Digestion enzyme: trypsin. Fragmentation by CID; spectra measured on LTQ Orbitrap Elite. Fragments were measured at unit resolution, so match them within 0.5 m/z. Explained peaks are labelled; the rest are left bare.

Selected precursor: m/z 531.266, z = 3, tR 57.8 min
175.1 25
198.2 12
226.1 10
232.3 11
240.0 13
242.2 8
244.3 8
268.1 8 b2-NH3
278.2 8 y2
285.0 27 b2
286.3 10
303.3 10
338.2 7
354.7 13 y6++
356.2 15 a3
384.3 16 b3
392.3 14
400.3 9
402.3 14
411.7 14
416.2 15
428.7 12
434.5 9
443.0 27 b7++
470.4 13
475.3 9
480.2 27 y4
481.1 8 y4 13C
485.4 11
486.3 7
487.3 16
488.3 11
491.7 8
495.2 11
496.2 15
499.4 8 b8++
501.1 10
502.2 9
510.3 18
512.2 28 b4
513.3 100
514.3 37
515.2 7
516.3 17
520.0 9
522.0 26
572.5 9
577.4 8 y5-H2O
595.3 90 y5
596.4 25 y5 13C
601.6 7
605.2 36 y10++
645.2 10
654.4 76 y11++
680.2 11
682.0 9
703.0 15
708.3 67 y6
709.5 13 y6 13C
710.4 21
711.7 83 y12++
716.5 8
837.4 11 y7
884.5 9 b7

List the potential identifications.
* [Carbamidomethyl]-LNVKNEELDAMMK (confidence 85%)

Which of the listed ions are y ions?
y2, y4, y5, y6, y7, y10, y11 and y12.